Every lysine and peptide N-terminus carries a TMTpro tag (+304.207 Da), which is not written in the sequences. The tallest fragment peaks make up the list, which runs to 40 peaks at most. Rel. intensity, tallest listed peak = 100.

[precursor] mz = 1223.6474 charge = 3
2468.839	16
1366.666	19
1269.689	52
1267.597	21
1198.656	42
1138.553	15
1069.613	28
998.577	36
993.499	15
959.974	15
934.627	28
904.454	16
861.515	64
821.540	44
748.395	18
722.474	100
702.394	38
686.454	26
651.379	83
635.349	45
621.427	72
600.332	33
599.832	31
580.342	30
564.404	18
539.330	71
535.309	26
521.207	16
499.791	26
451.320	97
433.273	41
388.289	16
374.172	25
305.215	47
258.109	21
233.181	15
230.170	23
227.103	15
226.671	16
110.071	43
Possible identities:
1. QFAPIHAEAPEFM(ox)EMSVEQEILVTGIK - probable
2. QFAPIHAEAPEFMEM(ox)SVEQEILVTGIK - unlikely
Same sequence; the site is what is uncertain.
Theoretical neutral mass: 3667.9127 Da
Mass error: +2.1 ppm
Bonds covered: 16 of 26
Protein match: ATP synthase F(1) complex subunit beta, mitochondrial (ATP5F1B, P06576)
Stretches of unproven order: P4-I5, P10-E11, F12-E14, M15-I21
Peak identities, assuming the first: imm(H) = 110.071 | PE internal = 227.103 | EQ internal = 258.109 | whole tag = 305.215 | PEF internal = 374.172 | b1 = 433.273 | y1 = 451.320 | b6 2+ = 499.791 | PEFM(ox) internal = 521.207 | b7 2+ = 535.309 | y2 = 564.404 | b2 = 580.342 | b8 2+ = 599.832 | b8 2+ M+1 = 600.332 | y3 = 621.427 | b9 2+ = 635.349 | b3 = 651.379 | y4 = 722.474 | b11 2+ = 748.395 | y5 = 821.540 | b5 = 861.515 | y6 = 934.627 | b14 2+ = 959.974 | b6 = 998.577 | b7 = 1069.613 | b8 = 1198.656 | b9 = 1269.689

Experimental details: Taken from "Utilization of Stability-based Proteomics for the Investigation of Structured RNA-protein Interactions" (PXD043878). The sample comes from Homo sapiens. Enzymatic digestion was performed using trypsin. Fragmentation: HCD; instrument: Orbitrap Exploris 480.